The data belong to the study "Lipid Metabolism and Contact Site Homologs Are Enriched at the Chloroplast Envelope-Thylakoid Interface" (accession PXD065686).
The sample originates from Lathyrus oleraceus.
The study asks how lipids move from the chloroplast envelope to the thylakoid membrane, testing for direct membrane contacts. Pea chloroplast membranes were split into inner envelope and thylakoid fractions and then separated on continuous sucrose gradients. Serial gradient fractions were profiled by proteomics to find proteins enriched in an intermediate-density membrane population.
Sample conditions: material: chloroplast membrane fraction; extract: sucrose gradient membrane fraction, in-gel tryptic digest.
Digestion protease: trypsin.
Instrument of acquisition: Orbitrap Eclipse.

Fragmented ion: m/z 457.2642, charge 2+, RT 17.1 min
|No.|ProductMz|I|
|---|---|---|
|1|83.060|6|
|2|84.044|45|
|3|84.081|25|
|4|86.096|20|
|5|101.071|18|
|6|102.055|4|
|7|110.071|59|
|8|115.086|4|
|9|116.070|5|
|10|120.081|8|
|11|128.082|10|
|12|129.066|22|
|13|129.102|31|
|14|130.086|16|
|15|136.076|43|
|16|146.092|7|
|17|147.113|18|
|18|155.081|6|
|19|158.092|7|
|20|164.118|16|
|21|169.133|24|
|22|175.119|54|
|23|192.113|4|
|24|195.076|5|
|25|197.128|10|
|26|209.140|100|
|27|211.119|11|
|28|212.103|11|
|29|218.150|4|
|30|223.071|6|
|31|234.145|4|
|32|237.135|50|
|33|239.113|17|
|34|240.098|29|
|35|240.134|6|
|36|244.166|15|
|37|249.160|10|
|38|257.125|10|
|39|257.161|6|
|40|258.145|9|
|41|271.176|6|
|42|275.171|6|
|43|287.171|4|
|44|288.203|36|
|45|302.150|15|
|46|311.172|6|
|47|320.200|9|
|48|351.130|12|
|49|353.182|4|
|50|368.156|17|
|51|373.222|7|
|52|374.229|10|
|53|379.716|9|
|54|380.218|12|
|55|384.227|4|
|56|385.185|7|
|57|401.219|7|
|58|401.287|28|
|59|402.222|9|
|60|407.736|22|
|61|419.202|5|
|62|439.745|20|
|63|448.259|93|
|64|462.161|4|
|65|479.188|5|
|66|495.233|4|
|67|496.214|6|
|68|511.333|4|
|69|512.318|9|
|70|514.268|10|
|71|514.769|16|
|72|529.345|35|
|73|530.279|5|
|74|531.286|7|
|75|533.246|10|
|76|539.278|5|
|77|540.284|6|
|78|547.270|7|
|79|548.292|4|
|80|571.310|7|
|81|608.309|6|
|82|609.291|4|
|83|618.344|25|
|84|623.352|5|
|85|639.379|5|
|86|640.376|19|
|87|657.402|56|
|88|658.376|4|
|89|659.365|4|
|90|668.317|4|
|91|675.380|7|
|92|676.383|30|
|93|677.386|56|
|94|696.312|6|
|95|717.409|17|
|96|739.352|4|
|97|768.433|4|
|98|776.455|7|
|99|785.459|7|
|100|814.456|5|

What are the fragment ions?
84.044 = Q-NH3 immonium | 86.096 = L/I immonium | 101.071 = a1+ | 158.092 = y1-NH3+ | 175.119 = y1+ | 239.113 = b2-H2O+ | 240.098 = b2-NH3+ | 257.125 = b2+ | 271.176 = y2-NH3+ | 288.203 = y2+ | 368.156 = b3-NH3+ | 385.185 = b3+ | 401.287 = y3+ | 448.259 = precursor-H2O++ | 495.233 = b4-H2O+ | 496.214 = b4-NH3+ | 511.333 = y4-H2O+ | 512.318 = y4-NH3+ | 529.345 = y4+ | 608.309 = b5-H2O+ | 640.376 = y5-NH3+ | 657.402 = y5+ | 768.433 = y6-NH3+ | 785.459 = y6+

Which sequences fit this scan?
QQQQLLR
How sure: 99%
Competing matches: none found

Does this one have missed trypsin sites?
It has none.